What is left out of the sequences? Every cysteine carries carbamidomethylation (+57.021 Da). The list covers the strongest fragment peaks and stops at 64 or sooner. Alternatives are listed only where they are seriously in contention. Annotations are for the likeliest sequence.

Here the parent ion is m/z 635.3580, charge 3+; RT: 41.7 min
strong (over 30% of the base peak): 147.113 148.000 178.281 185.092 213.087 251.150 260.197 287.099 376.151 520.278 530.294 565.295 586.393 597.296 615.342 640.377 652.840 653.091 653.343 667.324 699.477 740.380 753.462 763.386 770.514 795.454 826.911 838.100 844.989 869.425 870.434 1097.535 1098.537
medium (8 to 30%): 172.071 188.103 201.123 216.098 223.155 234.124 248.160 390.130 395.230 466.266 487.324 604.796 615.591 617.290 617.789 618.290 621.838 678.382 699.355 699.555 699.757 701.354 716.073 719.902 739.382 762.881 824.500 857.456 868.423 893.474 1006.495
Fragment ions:
* 147.113 = y1
* 188.103 = a2
* 216.098 = b2
* 260.197 = y2
* 487.324 = y4
* 586.393 = y5
* 699.477 = y6
* 770.514 = y7
* 795.454 = y14^2+
* 844.989 = y15^2+
* 1006.495 = b9
Suggested sequence: NTVVRAYSDQAIVNLLK (prob. 0.99)
Modified residues: none
Monoisotopic mass: 1903.0527 Da
Share of listed intensity explained: 21%
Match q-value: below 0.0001
Order taken from the database: N1-T2, V4-D9, N14-L15

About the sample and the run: Species in the dataset: Homo sapiens and Mus musculus. Sample conditions: genotype: JMJD5 catalytically dead mutant. The digestion used trypsin. Mass spectrometer Orbitrap Fusion Lumos, fragmentation HCD.